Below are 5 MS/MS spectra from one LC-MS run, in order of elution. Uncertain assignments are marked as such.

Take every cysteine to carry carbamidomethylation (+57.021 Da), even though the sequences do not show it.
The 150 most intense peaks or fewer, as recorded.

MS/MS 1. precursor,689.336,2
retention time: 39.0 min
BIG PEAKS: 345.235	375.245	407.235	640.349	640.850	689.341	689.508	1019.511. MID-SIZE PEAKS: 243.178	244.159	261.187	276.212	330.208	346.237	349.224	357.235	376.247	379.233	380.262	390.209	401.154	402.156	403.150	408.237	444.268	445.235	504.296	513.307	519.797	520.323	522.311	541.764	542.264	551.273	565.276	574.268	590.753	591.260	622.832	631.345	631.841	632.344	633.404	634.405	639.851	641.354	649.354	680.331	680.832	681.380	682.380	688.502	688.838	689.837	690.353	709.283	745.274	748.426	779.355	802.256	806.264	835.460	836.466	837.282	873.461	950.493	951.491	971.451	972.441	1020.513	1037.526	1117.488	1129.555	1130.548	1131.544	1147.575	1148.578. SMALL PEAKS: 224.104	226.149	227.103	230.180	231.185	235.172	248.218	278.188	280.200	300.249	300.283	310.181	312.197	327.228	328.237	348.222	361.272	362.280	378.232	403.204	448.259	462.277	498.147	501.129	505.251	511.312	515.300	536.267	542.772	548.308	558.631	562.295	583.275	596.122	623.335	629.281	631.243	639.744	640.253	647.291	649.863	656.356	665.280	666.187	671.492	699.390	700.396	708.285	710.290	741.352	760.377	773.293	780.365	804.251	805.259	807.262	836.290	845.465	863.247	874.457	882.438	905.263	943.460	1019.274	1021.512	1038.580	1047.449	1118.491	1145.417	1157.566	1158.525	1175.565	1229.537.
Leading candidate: K(+4.03)QS(+79.97)DSDLIPER(+6.02)
How sure: 99%
Precursor neutral mass: 1376.657 Da
Assigned peaks: 640.349 (parent-H3PO4 2+), 407.235 (y3), 1019.511 (y9-H3PO4), 640.850 (parent-H3PO4 2+ M+1), 689.341 (parent 2+), 633.404 (y5), 835.460 (y7), 689.837 (parent 2+ M+1), 950.493 (y8), 1020.513 (y9-H3PO4 M+1), 1147.575 (y10-H3PO4), 261.187 (b2), 873.461 (b8-H3PO4), 520.323 (y4), 1148.578 (y10-H3PO4 M+1), 244.159 (b2-NH3), 390.209 (y3-NH3), 641.354 (parent-H3PO4 2+ M+2), 971.451 (b8), 408.237 (y3 M+1), 243.178 (b2-H2O), 1117.488 (y9), 951.491 (y8 M+1), 836.466 (y7 M+1), 590.753 (b10-NH3 2+), 634.405 (y5 M+1), 445.235 (b4-H3PO4), 680.331 (parent-H2O 2+), 748.426 (y6), 330.208 (b3-H3PO4), 680.832 (parent-H2O 2+ M+1), 745.274 (b6), 647.291 (b6-H3PO4), 874.457 (b8-H3PO4 M+1), 227.103 (internal PE), 760.377 (b7-H3PO4), 1118.491 (y9 M+1), 1021.512 (y9-H3PO4 M+2), 310.181 (y2)

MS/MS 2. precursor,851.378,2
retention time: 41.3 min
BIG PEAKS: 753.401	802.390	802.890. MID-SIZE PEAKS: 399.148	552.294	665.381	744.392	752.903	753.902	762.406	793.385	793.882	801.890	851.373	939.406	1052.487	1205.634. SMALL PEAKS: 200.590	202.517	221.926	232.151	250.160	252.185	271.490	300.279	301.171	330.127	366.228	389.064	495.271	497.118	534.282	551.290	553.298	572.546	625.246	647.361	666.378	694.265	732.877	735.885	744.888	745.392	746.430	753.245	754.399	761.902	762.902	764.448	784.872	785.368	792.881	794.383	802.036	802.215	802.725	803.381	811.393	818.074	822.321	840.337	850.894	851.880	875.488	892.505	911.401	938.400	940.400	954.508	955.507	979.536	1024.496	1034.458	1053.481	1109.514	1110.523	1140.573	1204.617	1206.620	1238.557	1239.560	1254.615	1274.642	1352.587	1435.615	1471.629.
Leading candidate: S(+79.97)R(+6.02)S(+79.97)PESQVIGENTK(+4.03)
How sure: 99%
Precursor neutral mass: 1700.741 Da
Assigned peaks: 802.390 (parent-H3PO4 2+), 802.890 (parent-H3PO4 2+ M+1), 1205.634 (y11), 552.294 (y5), 1052.487 (b9-H3PO4), 399.148 (b3-H3PO4), 939.406 (b8-H3PO4), 851.373 (parent 2+), 665.381 (y6), 366.228 (y3), 1238.557 (b11-H3PO4), 979.536 (y9), 252.185 (y2), 851.880 (parent 2+ M+1), 625.246 (b5-H3PO4), 1352.587 (b12-H3PO4), 840.337 (b7-H3PO4), 764.448 (y7), 1109.514 (b10-H3PO4), 553.298 (y5 M+1), 495.271 (y4), 330.127 (b2), 1239.560 (b11-H3PO4 M+1), 892.505 (y8), 534.282 (y5-H2O), 1274.642 (y12-H3PO4), 647.361 (y6-H2O), 232.151 (b2-H3PO4), 746.430 (y7-H2O), 1110.523 (b10-H3PO4 M+1)

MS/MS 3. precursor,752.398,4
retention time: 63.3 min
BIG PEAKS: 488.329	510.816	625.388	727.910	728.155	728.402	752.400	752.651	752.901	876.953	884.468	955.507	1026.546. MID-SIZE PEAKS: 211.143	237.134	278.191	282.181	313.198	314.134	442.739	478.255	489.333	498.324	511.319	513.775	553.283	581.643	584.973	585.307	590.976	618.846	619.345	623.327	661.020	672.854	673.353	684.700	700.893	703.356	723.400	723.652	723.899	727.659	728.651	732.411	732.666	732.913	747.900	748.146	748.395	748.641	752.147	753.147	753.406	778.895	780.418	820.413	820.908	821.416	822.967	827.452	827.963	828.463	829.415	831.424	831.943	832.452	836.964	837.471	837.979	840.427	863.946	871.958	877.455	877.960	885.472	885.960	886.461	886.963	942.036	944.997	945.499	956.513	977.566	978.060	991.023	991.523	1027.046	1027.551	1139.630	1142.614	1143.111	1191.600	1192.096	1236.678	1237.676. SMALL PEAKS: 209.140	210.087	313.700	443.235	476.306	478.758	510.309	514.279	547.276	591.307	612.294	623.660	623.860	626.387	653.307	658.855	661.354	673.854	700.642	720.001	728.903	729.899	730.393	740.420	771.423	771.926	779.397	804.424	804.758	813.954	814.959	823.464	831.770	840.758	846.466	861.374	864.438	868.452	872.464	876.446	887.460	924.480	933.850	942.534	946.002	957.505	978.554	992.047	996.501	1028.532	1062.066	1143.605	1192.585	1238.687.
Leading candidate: HVVR(+6.02)PPPR(+6.02)S(+79.97)PEPDTLPLAAGSDHPLPR(+6.02)
How sure: 99%
Precursor neutral mass: 3005.563 Da
Assigned peaks: 752.651 (parent 4+ M+1), 752.400 (parent 4+), 727.910 (parent-H3PO4 4+), 728.155 (parent-H3PO4 4+ M+1), 752.901 (parent 4+ M+2), 488.329 (y4), 510.816 (b9-H3PO4 2+), 1026.546 (y10), 876.953 (b15-H2O 2+), 884.468 (y8), 955.507 (y9), 625.388 (y5), 728.402 (parent-H3PO4 4+ M+2), 672.854 (b11 2+), 885.960 (b15 2+), 877.455 (b15-H2O 2+ M+1), 1236.678 (y12), 836.964 (b15-H3PO4 2+), 886.461 (b15 2+ M+1), 753.147 (parent 4+ M+3), 618.846 (y12 2+), 820.413 (b14-H2O 2+), 1027.551 (y10 M+1), 831.943 (y16 2+), 673.353 (b11 2+ M+1), 885.472 (y8 M+1), 728.651 (parent-H3PO4 4+ M+3), 837.471 (b15-H3PO4 2+ M+1), 511.319 (b9-H3PO4 2+ M+1), 1237.676 (y12 M+1), 748.146 (parent-NH3 4+), 747.900 (parent-H2O 4+), 619.345 (y12 2+ M+1), 832.452 (y16 2+ M+1), 498.324 (b4), 513.775 (y10 2+), 623.327 (b16 3+), 956.513 (y9 M+1), 1142.614 (b22-H3PO4 2+), 991.023 (b17 2+), 820.908 (b14-H2O 2+ M+1), 778.895 (b13 2+), 313.198 (y5 2+), 282.181 (internal PLA), 478.255 (y9 2+), 278.191 (y2), 877.960 (b15-H2O 2+ M+2), 977.566 (b18-H3PO4 2+), 944.997 (y18 2+), 1191.600 (b22 2+), 748.395 (parent-NH3 4+ M+1), 991.523 (b17 2+ M+1), 442.739 (y8 2+), 1192.096 (b22 2+ M+1), 829.415 (b14 2+), 1143.111 (b22-H3PO4 2+ M+1), 942.036 (b17-H3PO4 2+), 1139.630 (y11), 590.976 (b15 3+), 489.333 (y4 M+1), 828.463 (y7 M+1), 827.452 (y7), 945.499 (y18 2+ M+1), 237.134 (b2), 837.979 (b15-H3PO4 2+ M+2), 978.060 (b18-H3PO4 2+ M+1), 553.283 (b14 3+), 840.427 (b23 3+), 211.143 (internal LP), 661.020 (b17 3+), 684.700 (b18 3+), 886.963 (b15 2+ M+2), 821.416 (b14-H2O 2+ M+2), 748.641 (parent-NH3 4+ M+2), 314.134 (internal PDT), 1143.605 (b22-H3PO4 2+ M+2), 591.307 (b15 3+ M+1), 661.354 (b17 3+ M+1), 779.397 (b13 2+ M+1), 623.860 (b11-H3PO4 2+), 623.660 (b16 3+ M+1), 840.758 (b23 3+ M+1), 626.387 (y5 M+1), 942.534 (b17-H3PO4 2+ M+1), 1238.687 (y12 M+2), 887.460 (b15 2+ M+3), 978.554 (b18-H3PO4 2+ M+2), 478.758 (y9 2+ M+1), 514.279 (y10 2+ M+1), 209.140 (a2), 476.306 (b8 2+), 946.002 (y18 2+ M+2), 729.899 (b13-H3PO4 2+), 740.420 (y6), 1062.066 (b19 2+), 313.700 (y5 2+ M+1), 673.854 (b11 2+ M+2)

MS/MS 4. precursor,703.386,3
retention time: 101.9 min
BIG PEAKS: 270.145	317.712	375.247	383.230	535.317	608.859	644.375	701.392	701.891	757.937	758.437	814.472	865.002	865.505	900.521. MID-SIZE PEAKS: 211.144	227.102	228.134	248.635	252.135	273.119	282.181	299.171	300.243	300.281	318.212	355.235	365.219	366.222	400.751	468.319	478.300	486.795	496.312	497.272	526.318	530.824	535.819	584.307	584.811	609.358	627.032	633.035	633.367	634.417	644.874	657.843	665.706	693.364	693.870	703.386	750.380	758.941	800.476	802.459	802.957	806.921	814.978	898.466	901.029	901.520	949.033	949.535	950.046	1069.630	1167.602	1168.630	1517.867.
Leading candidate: LPATLLNAFPTAPS(+79.97)PR(+6.02)PPR(+6.02)
How sure: 99%
Precursor neutral mass: 2107.136 Da
Assigned peaks: 701.392 (y13-H3PO4 2+), 535.317 (y10-H3PO4 2+), 757.937 (y14-H3PO4 2+), 701.891 (y13-H3PO4 2+ M+1), 758.437 (y14-H3PO4 2+ M+1), 644.375 (y12-H3PO4 2+), 865.002 (y16-H3PO4 2+), 375.247 (y3), 383.230 (b4), 900.521 (y17-H3PO4 2+), 270.145 (internal PAT), 608.859 (y11-H3PO4 2+), 317.712 (y5 2+), 814.472 (y15-H3PO4 2+), 865.505 (y16-H3PO4 2+ M+1), 252.135 (internal PAT-H2O), 400.751 (y7-H3PO4 2+), 1069.630 (y10-H3PO4), 496.312 (b5), 365.219 (b4-H2O), 1167.602 (y10), 211.144 (b2), 644.874 (y12-H3PO4 2+ M+1), 584.307 (y10 2+), 703.386 (parent 3+), 634.417 (y5), 750.380 (y13 2+), 282.181 (b3), 901.029 (y17-H3PO4 2+ M+1), 898.466 (y7), 758.941 (y14-H3PO4 2+ M+2), 949.033 (y18-H3PO4 2+), 949.535 (y18-H3PO4 2+ M+1), 535.819 (y10-H3PO4 2+ M+1), 657.843 (y11 2+), 355.235 (a4), 800.476 (y7-H3PO4), 584.811 (y10 2+ M+1), 478.300 (b5-H2O), 609.358 (y11-H3PO4 2+ M+1), 486.795 (y9-H3PO4 2+), 814.978 (y15-H3PO4 2+ M+1), 806.921 (y14 2+), 299.171 (internal LNA), 468.319 (a5), 366.222 (b4-H2O M+1), 693.364 (y12 2+), 693.870 (y12 2+ M+1), 318.212 (y5 2+ M+1), 228.134 (internal LN)

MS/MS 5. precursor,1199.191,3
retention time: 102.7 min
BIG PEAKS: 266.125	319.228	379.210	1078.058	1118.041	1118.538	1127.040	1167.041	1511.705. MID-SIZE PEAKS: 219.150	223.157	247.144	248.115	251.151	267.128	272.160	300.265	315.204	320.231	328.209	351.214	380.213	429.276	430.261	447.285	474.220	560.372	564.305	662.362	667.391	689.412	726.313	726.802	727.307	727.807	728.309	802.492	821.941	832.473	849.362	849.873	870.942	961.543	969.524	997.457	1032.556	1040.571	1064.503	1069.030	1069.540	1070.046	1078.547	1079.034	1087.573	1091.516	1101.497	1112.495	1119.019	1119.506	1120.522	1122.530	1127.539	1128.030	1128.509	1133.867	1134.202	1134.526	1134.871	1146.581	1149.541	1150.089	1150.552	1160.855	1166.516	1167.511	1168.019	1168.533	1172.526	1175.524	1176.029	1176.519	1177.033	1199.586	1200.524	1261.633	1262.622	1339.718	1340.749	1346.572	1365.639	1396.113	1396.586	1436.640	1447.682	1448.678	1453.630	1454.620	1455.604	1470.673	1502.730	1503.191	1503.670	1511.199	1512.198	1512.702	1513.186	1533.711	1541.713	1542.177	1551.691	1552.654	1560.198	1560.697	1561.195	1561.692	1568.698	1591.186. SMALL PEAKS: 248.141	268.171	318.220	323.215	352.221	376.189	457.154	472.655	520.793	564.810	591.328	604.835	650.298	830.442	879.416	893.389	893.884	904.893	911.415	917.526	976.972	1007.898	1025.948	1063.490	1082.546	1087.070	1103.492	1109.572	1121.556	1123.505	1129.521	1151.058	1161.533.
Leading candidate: GAHLPGSVLHASVLCEDS(+79.97)GT(+79.97)GEDNDDLELQPAK(+4.03)
How sure: 50%
Lower-ranked matches: GAHLPGSVLHAS(+79.97)VLCEDS(+79.97)GTGEDNDDLELQPAK(+4.03) - 30%; GAHLPGSVLHAS(+79.97)VLCEDSGT(+79.97)GEDNDDLELQPAK(+4.03) - 5%
Precursor neutral mass: 3594.551 Da
Assigned peaks (best match): 266.125 (b3), 379.210 (b4), 319.228 (y3), 351.214 (a4), 1560.697 (y29-H3PO4 2+ M+1), 248.115 (b3-H2O), 1561.195 (y29-H3PO4 2+ M+2), 267.128 (b3 M+1), 1560.198 (y29-H3PO4 2+), 1447.682 (y13), 380.213 (b4 M+1), 1448.678 (y13 M+1), 320.231 (y3 M+1), 802.492 (y7), 1166.516 (parent-H3PO4 3+), 1146.581 (y10), 832.473 (b9), 1561.692 (y29-H3PO4 2+ M+3), 430.261 (y4-NH3), 1040.571 (b11), 447.285 (y4), 1032.556 (y9), 429.276 (y4-H2O), 564.305 (b12 2+), 969.524 (b10), 689.412 (y6), 1261.633 (y11), 560.372 (y5), 520.793 (b11 2+), 1109.572 (b12-H2O), 604.835 (b13-H2O 2+), 1025.948 (b20-H3PO4 2+), 564.810 (b12 2+ M+1), 352.221 (a4 M+1), 591.328 (internal PGSVLH), 917.526 (y8)

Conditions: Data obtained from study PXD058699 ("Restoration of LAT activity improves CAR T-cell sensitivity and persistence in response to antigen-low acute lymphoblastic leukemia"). Origin (species): Homo sapiens. Sample conditions: strain: Jurkat (CD22BBz CAR clone) co-incubated with NALM6; material: cells; time: 15 min co-incubation; extract: phosphopeptides (TiO2 and Fe-NTA enrichment); fraction: high pH fraction 5. Protease: trypsin. Acquired on Q Exactive HF-X with HCD.